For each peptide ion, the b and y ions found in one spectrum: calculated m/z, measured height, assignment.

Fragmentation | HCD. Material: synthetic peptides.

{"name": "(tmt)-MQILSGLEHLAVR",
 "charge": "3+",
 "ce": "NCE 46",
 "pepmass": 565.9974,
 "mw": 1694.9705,
 "ms2": [[175.119,28.0,"y1"],[274.187,5.0,"y2"],[298.187,6.0,"y5^2"],[345.224,18.0,"y3"],[361.211,39.0,"b1"],[458.309,23.0,"y4"],[489.269,100.0,"b2"],[595.367,17.0,"y5"],[602.353,36.0,"b3"],[604.362,5.0,"y11^2"],[715.437,11.0,"b4"],[724.410,9.0,"y6"],[802.469,7.0,"b5"],[837.494,2.0,"y7"],[859.491,10.0,"b6"],[894.516,4.0,"y8"],[972.575,2.0,"b7"],[981.548,7.0,"y9"],[1094.632,2.0,"y10"],[1101.618,2.0,"b8"]]}

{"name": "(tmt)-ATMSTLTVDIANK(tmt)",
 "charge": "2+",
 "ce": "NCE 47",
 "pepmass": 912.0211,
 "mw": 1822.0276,
 "ms2": [[301.207,100.0,"b1"],[376.276,52.0,"y1"],[402.255,97.0,"b2"],[490.319,27.0,"y2"],[533.295,47.0,"b3"],[561.356,22.0,"y3"],[620.328,54.0,"b4"],[674.440,15.0,"y4"],[721.375,42.0,"b5"],[789.467,5.0,"y5"],[834.459,15.0,"b6"],[888.535,2.0,"y6"],[935.507,7.0,"b7"],[989.583,2.0,"y7"],[1034.575,3.0,"b8"],[1149.602,9.0,"b9"]]}

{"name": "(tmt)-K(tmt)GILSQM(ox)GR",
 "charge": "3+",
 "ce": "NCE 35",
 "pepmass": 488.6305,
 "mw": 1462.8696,
 "ms2": [[175.119,44.2,"y1"],[232.140,23.3,"y2"],[294.218,23.3,"b1^2"],[322.728,34.9,"b2^2"],[379.270,81.4,"b3^2"],[435.812,65.1,"b4^2"],[479.328,69.8,"b5^2"],[543.358,100.0,"b6^2"],[587.428,2.3,"b1"],[594.266,9.3,"y5"],[616.875,14.0,"b7^2"],[645.386,16.3,"b8^2"],[707.350,14.0,"y6"],[757.534,4.7,"b3"],[870.618,2.3,"b4"],[877.456,7.0,"y8"],[957.650,7.0,"b5"]]}